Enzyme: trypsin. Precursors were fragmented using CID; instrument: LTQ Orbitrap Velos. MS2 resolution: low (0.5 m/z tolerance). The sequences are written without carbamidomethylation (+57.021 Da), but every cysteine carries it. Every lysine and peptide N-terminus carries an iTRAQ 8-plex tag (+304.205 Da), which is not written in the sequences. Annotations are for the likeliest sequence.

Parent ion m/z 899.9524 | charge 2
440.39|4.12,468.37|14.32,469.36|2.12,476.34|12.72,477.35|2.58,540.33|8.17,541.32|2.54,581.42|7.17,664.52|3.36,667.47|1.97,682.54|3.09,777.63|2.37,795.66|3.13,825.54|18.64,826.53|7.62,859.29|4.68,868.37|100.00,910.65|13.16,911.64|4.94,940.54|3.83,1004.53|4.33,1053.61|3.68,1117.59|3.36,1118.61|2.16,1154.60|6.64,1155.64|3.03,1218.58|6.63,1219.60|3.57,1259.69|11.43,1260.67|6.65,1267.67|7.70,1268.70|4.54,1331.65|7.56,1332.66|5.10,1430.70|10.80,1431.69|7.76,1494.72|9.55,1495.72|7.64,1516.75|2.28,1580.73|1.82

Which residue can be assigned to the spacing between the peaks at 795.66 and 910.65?
Gap 114.99: aspartate (D), residue mass 115.03.

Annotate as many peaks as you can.
y4 (540.33), y8 (1004.53), y9 (1117.59), y10 (1218.58), y11 (1331.65), b1 (468.37), b2 (581.42), b3 (682.54), b4 (795.66), b5 (910.65), b8 (1259.69), b3-H2O (664.52), b4-H2O (777.63), a1 (440.39), y4+i (541.32), b5+i (911.64), y9+i (1118.61), y10+i (1219.60), b8+i (1260.67), y11+i (1332.66)

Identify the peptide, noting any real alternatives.
YLTLDSFDAM(+15.99)FR
Confidence: 0.99